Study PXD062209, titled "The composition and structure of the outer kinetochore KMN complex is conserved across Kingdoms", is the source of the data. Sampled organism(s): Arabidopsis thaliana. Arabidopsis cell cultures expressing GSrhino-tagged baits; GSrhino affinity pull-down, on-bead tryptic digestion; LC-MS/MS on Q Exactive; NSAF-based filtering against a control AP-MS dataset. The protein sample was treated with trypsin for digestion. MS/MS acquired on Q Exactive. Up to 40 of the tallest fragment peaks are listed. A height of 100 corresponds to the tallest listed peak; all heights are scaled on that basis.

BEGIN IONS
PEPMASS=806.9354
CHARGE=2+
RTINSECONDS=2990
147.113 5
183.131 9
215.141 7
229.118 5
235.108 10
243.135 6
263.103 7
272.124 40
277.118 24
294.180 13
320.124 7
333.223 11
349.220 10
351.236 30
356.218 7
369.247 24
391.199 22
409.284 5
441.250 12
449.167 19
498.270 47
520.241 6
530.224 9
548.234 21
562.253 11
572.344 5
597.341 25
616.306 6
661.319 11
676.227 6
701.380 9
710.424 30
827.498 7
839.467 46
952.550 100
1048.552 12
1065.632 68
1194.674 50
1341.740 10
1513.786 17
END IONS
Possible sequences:
- VGDFEILELVGFFK | confident, 99%
Modifications: none
Elemental formula: C79H117N15O21
Peak annotations:
y1	147.113
internal EI-CO	215.141
internal DF-CO	235.108
internal EI	243.135
internal DF	263.103
b3	272.124
internal FE	277.118
y2	294.180
internal GDF	320.124
internal EIL	356.218
y3	441.250
internal GDFE	449.167
y4	498.270
a5	520.241
b5-H2O	530.224
b5	548.234
y5	597.341
b6	661.319
y6	710.424
y7	839.467
y8	952.550
y9	1065.632
y10	1194.674
y11	1341.740
y13	1513.786